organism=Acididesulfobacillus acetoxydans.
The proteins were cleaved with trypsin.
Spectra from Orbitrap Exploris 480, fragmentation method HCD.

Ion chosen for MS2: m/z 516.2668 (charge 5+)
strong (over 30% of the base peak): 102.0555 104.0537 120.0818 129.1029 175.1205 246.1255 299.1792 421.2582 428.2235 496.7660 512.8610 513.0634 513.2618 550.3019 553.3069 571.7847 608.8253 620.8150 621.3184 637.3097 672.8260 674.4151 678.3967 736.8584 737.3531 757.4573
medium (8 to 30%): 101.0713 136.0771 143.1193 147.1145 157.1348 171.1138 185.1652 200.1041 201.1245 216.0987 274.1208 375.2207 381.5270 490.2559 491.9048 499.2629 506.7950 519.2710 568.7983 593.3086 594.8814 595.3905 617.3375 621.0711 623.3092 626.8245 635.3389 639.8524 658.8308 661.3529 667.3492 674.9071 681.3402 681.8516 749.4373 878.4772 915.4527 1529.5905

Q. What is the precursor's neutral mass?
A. 2576.298 Da, found by subtracting 1.00728 from the m/z and multiplying the difference by 5.

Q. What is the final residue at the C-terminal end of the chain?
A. R (arginine).

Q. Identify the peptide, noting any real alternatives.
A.
1. PIRPDERDYMAQINEAKEFVR (99%)

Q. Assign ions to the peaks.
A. immonium Q at 101.0713; immonium E at 102.0555; immonium M at 104.0537; immonium F at 120.0818; immonium Y at 136.0771; y1+ at 175.1205; int AQ at 200.1041; y6++ at 375.2207; b9+++ at 381.5270; y3+ at 421.2582; b8++ at 490.2559; y8++ at 496.7660; precursor-NH3^5 at 512.8610; precursor-NH3^5 isotope at 513.0634; precursor-NH3^5 2nd isotope at 513.2618; y4+ at 550.3019; y9++ at 553.3069; b9++ at 571.7847; y10-NH3++ at 608.8253; y10++ at 617.3375; b10++ at 637.3097; b11++ at 672.8260; y5+ at 678.3967; b12++ at 736.8584; y6+ at 749.4373; y7+ at 878.4772

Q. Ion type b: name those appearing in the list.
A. b8, b9, b10, b11 and b12.

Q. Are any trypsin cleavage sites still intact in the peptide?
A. 2 missed: after R7 and K17.

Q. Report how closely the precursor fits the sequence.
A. The calculated m/z equals 516.2634; accordingly, the error equals +6.6 ppm.